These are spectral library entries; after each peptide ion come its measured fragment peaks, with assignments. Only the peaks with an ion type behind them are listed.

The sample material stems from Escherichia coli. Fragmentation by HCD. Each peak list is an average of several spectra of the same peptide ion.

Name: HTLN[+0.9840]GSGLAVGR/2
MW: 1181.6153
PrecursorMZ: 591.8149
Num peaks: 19
158.09 9 y1-17
175.12 35 y1
187.15 14 TL-28 internal
211.12 20 a2
215.14 6 TL internal
221.10 13 b2-18
232.14 7 y2
239.11 91 b2
449.21 14 b4-18
467.22 7 b4
572.35 6 y6
582.81 79 prec-18^2+
659.39 6 y7
716.41 100 y8
813.42 6 y9-18
831.43 86 y9
926.51 6 y10-18
944.52 86 y10
1045.56 47 y11
Estimated confidence: confident, 99%

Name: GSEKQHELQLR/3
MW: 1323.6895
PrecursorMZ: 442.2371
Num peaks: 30
101.07 24 Imm-Q
102.06 70 Imm-E
110.07 62 Imm-H
112.09 9 Imm-R-17
117.07 38 a2
127.05 13 b2-18
145.06 27 b2
158.09 11 y1-17
175.12 74 y1
240.13 24 EK-18 internal
258.14 12 EK internal
271.18 9 y2-17
288.20 21 y2
334.16 29 b6^2+
398.23 27 y6^2+
398.68 28 b7^2+
416.26 53 y3
423.23 41 y10^3+
436.23 42 prec-18^3+
453.25 28 y7-18^2+
453.75 26 y7-17^2+
526.30 39 y8^2+
529.35 100 y4
530.26 9 b5
581.82 31 y9-18^2+
590.83 24 y9^2+
658.39 74 y5
667.32 14 b6
795.45 34 y6
923.51 12 y7
Estimated confidence: confident, 99%